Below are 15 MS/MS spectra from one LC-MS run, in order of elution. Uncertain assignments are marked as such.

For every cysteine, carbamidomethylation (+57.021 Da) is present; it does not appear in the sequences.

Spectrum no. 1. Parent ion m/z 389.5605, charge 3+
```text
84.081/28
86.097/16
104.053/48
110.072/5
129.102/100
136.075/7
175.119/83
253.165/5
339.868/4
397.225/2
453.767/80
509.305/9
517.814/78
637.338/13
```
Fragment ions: 175.119 is y1 | 637.338 is y5 | 397.225 is y6++ | 453.767 is y7++ | 517.814 is y8++ | 509.305 is y8-NH3++ | 84.081 is immonium K-NH3 | 86.097 is immonium L/I | 104.053 is immonium M | 110.072 is immonium H
Sequences that fit: {"MKLRPLHDR via the M+1 peak": "99%"}
Modifications: none
Elemental formula: C50H88N18O12S
Matched intensity: 76%
Organism: Pseudomonas putida
Neutral mass: 1165.660 Da (M+1 peak)
Order taken from the database: P5-D8

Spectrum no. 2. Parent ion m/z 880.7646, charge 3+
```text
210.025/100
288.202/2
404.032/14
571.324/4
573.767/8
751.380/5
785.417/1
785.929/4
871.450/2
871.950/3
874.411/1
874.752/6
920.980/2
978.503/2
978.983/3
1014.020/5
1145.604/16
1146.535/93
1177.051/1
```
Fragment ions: 288.202 is y2 | 571.324 is y10++ | 785.417 is y14++ | 871.450 is y16++ | 920.980 is y17++ | 978.503 is y18++ | 1014.020 is y19++ | 874.411 is precursor-H2O+++ | 874.752 is precursor-NH3+++ | 871.950 is y16++ isotope
Sequences that fit: {"ASTESHADVGDKANDALRVNGNELR via the M+1 peak": "90%"}
Modifications: none
Elemental formula: C106H175N37O42
Matched intensity: 10%
Organism: Pseudomonas putida
Neutral mass: 2639.272 Da (M+1 peak)
Order taken from the database: A1-H6, G10-D11, K12-D15, A16-E23, L24-R25

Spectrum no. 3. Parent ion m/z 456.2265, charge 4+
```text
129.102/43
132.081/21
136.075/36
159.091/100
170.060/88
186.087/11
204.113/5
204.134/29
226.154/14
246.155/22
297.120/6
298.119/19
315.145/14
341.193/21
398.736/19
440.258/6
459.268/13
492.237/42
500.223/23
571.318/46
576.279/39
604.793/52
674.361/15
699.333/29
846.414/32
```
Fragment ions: 204.134 is y2 | 341.193 is y3 | 440.258 is y4 | 699.333 is y7 | 846.414 is y8 | 492.237 is y9++ | 576.279 is y11++ | 604.793 is y12++ | 315.145 is b2 | 500.223 is b4 | 129.102 is y1-H2O | 298.119 is b2-NH3 | 186.087 is AN internal | 159.091 is immonium W
Sequences that fit: {"WQANLGPAHFGSDVHGK via the M+1 peak": "99%"}
Modifications: none
Elemental formula: C82H117N25O23
Matched intensity: 62%
Organism: Pseudomonas putida
Neutral mass: 1820.877 Da (M+1 peak)
Order taken from the database: W1-Q2, A3-N4, P7-A8, G11-D13, G16-K17

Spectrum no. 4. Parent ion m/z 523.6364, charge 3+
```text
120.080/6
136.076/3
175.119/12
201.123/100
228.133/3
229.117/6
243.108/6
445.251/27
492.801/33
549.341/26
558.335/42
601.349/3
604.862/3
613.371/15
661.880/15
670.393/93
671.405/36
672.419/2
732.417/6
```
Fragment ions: 175.119 is y1 | 492.801 is y8++ | 549.341 is y9++ | 613.371 is y10++ | 670.393 is y11++ | 229.117 is b2 | 604.862 is y10-NH3++ | 661.880 is y11-NH3++ | 201.123 is a2 | 228.133 is IN internal | 243.108 is NQ internal
Sequences that fit: {"DINQLAELNLLRR via the M+1 peak": "90%"}
Modifications: none
Elemental formula: C67H118N22O21
Matched intensity: 71%
Organism: Pseudomonas putida
Neutral mass: 1567.887 Da (M+1 peak)
Order taken from the database: D1-I2, A6-R12

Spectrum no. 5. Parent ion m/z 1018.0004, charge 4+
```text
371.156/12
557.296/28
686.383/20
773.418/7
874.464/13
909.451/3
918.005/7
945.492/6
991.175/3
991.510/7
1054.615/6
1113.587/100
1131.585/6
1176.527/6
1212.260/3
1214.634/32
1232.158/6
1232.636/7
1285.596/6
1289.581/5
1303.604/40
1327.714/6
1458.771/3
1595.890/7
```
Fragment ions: 686.383 is y6 | 773.418 is y7 | 874.464 is y8 | 945.492 is y9 | 1113.587 is y11 | 557.296 is y11++ | 1214.634 is y12 | 1327.714 is y13 | 1303.604 is b12 | 1285.596 is b12-H2O | 371.156 is PASD internal
Sequences that fit: {"FVVGHLCSSSTQPASDIYEDEGVIM(+15.99)ITPAATSPEITAR via the M+3 peak": "60%"}
Neutral mass: 4067.972 Da (M+3 peak)

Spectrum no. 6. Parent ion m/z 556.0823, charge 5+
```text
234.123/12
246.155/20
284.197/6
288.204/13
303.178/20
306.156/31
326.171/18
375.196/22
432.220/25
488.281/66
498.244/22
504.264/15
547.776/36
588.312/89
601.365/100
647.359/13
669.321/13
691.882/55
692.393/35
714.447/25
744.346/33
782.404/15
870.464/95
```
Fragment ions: 303.178 is y2 | 432.220 is y3 | 870.464 is y7 | 504.264 is y8++ | 588.312 is y10++ | 498.244 is b8++ | 547.776 is b9++ | 744.346 is b12++ | 234.123 is a2 | 306.156 is PAH internal | 326.171 is DLP internal
Sequences that fit: {"NFQFAHHLVMFDLPAHPDLLEQR via the M+1 peak": "90%"}
Modifications: none
Elemental formula: C128H187N35O33S
Matched intensity: 51%
Organism: Pseudomonas putida
Neutral mass: 2775.375 Da (M+1 peak)
Order taken from the database: N1-L8, M10-D12, P14-A15, P17-L20, Q22-R23

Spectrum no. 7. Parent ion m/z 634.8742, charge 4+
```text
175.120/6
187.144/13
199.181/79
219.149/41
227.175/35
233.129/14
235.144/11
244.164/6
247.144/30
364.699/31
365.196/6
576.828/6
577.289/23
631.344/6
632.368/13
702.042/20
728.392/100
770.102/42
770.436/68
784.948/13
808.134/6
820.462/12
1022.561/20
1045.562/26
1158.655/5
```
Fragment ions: 631.344 is y6 | 728.392 is y7 | 364.699 is y7++ | 1045.562 is y10 | 1158.655 is y11 | 770.102 is y22+++ | 227.175 is b2 | 199.181 is a2 | 770.436 is y22+++ isotope
Sequences that fit: {"ILLVRPAVEAGEKLGFLPGDLAQK via the M+2 peak": "60%"}
Neutral mass: 2535.468 Da (M+2 peak)

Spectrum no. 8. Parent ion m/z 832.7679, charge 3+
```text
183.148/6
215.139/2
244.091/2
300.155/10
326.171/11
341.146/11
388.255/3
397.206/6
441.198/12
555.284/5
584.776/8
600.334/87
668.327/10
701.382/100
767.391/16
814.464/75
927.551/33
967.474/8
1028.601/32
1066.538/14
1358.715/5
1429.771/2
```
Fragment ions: 388.255 is y3 | 600.334 is y5 | 701.382 is y6 | 814.464 is y7 | 927.551 is y8 | 1028.601 is y9 | 1358.715 is y12 | 300.155 is b3 | 397.206 is b4 | 967.474 is b9 | 1066.538 is b10 | 215.139 is TL internal | 244.091 is NE internal | 326.171 is DLP internal | 341.146 is PDQ internal | 441.198 is PIDD internal | 668.327 is PIDDLN internal
Sequences that fit: {"ADLPIDDLNVASNETLITPDQLK via the M+1 peak": "99%"}
Modifications: none
Elemental formula: C108H179N27O40
Matched intensity: 92%
Organism: Pseudomonas putida
Neutral mass: 2495.282 Da (M+1 peak)
Order taken from the database: A1-L3, I5-N9, S12-E14, P19-D20, Q21-K23

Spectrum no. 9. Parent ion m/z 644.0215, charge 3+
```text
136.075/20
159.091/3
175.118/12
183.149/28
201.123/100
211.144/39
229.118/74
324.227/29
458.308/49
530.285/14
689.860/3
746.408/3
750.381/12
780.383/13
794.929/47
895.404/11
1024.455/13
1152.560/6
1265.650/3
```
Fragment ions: 780.383 is y7 | 895.404 is y8 | 1024.455 is y9 | 1152.560 is y10 | 1265.650 is y11 | 689.860 is y12++ | 746.408 is y13++ | 794.929 is y14++ | 530.285 is y14+++ | 229.118 is b2 | 201.123 is a2 | 183.149 is LP-CO internal | 211.144 is LP internal | 324.227 is LLP internal
Sequences that fit: {"DLLPLILKEN(+0.98)GDSFNIK": "98%"}
Modifications: deamidation on N10
Elemental formula: C88H144N20O28
Matched intensity: 80%
Organism: Pseudomonas putida
Neutral mass: 1929.043 Da
Order taken from the database: D1-L2, G11-K17

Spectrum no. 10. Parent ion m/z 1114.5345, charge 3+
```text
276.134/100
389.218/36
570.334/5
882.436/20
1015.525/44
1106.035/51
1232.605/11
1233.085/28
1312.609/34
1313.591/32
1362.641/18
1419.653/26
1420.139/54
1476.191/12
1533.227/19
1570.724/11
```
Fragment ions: 570.334 is y5 | 1015.525 is y18++ | 1312.609 is y23++ | 1419.653 is y25++ | 1476.191 is y26++ | 276.134 is b2 | 389.218 is b3
Sequences that fit: {"FQIIDVCGMMDPITKYTHQFASADNIPAR via the M+2 peak": "90%"}
Modifications: only the fixed ones
Elemental formula: C147H227N39O44S3
Matched intensity: 51%
Organism: Pseudomonas putida
Neutral mass: 3340.582 Da (M+2 peak)
Order taken from the database: F1-Q2, D5-V6, C7-D11, P12-D24, N25-R29

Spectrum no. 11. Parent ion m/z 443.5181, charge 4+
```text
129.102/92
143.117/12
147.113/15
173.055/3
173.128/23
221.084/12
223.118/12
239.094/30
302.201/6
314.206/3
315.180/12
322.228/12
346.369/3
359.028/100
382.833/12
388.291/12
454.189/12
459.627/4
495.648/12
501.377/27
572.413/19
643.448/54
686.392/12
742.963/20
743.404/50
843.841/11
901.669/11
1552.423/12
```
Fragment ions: 147.113 is y1 | 388.291 is y3 | 501.377 is y4 | 572.413 is y5 | 643.448 is y6 | 322.228 is y6++ | 742.963 is y14++ | 495.648 is y14+++ | 173.055 is b2 | 129.102 is y1-H2O
Sequences that fit: {"DGIVDRLTTGVAALLKK via the M+1 peak": "90%"}
Modifications: none
Elemental formula: C78H140N22O24
Matched intensity: 44%
Neutral mass: 1770.043 Da (M+1 peak)
Order taken from the database: D1-G2, V4-V11, L15-K16

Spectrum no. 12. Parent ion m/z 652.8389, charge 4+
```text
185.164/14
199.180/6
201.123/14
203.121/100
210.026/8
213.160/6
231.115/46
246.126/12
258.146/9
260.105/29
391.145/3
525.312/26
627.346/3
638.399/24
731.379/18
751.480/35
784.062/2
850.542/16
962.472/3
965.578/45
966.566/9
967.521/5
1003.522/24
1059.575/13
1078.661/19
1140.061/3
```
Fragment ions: 525.312 is y4 | 638.399 is y5 | 751.480 is y6 | 850.542 is y7 | 965.578 is y8 | 1078.661 is y9 | 1059.575 is y19++ | 231.115 is b2 | 258.146 is y2-NH3 | 203.121 is a2 | 185.164 is VL-CO internal | 201.123 is LS internal | 213.160 is VL internal | 260.105 is VC internal | 391.145 is MVC internal
Sequences that fit: {"VMVCLSGGKDSYTMLDVLLHLQK via the M+1 peak": "90%"}
Modifications: only the fixed ones
Elemental formula: C114H191N29O34S3
Matched intensity: 81%
Organism: Pseudomonas putida
Neutral mass: 2607.326 Da (M+1 peak)
Order taken from the database: V1-M2, V3-C4, L5-M14, H20-K23

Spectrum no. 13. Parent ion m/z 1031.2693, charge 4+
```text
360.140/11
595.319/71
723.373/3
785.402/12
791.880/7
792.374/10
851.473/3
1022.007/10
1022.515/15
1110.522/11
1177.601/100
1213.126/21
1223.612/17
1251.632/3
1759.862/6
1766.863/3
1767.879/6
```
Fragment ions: 595.319 is y5 | 723.373 is y6 | 851.473 is y7 | 1251.632 is y10 | 1022.007 is y17++ | 1177.601 is y20++ | 785.402 is y20+++ | 1213.126 is y21++ | 1110.522 is b11 | 1223.612 is b12 | 791.880 is b15++ | 1766.863 is b17 | 360.140 is TEE internal | 1022.515 is y17++ isotope | 1767.879 is b17 isotope
Sequences that fit: {"GSNPAAQHSFIITEELAPTISLEDFSIDWVKQPPEPR via the M+2 peak": "90%"}
Modifications: none
Elemental formula: C186H283N47O59
Matched intensity: 95%
Organism: Pseudomonas putida
Neutral mass: 4121.048 Da (M+2 peak)
Order taken from the database: G1-I11, T13-E15, P18-I20, S21-I27, D28-V30, P33-R37

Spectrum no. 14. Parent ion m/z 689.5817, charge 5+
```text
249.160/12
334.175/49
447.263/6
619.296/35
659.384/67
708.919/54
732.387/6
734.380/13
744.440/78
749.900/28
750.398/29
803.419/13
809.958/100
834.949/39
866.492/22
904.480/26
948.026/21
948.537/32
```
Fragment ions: 749.900 is y15++ | 834.949 is y17++ | 948.026 is y19++ | 734.380 is b7 | 904.480 is b9 | 750.398 is y15++ isotope
Sequences that fit: {"YTGKGNLVAVISDGTAILGLGDLGPLASKPVMEGK via the M+2 peak": "60%"}
Neutral mass: 3442.872 Da (M+2 peak)

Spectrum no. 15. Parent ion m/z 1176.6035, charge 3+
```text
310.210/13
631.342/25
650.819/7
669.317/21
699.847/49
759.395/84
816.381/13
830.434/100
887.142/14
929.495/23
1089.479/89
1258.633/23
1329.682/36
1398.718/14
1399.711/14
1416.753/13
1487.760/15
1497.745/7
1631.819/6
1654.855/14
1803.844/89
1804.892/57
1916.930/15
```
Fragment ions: 631.342 is y5 | 759.395 is y7 | 830.434 is y8 | 929.495 is y9 | 1258.633 is y12 | 1329.682 is y13 | 1416.753 is y14 | 1487.760 is y15 | 1631.819 is y17 | 1803.844 is y19 | 1916.930 is y20 | 1089.479 is b12 | 1497.745 is b16 | 1398.718 is y14-H2O | 1399.711 is y14-NH3 | 699.847 is y14-H2O++ | 310.210 is VPL internal
Sequences that fit: {"FSADPADASAGVPLVVLIN(+0.98)GGSASASEIVAGALQDQK via the M+1 peak": "90%"}
Modifications: deamidation on N19
Elemental formula: C153H248N40O55
Matched intensity: 83%
Organism: Pseudomonas putida
Neutral mass: 3526.789 Da (M+1 peak)
Order taken from the database: F1-V12, P13-V16, N19-G20, G21-S22, S26-I28, G31-A32, L33-K37

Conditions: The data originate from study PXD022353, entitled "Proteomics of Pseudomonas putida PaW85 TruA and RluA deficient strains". The sample analysed here came from Pseudomonas putida KT2440. Experimental condition: strain: PaW85 (KT2440 isogenic); material: whole cells; genotype: truA deletion; medium: M9 glucose + casamino acids; time: mid-log phase. Proteins were cut into peptides with trypsin. MS used: LTQ Orbitrap XL.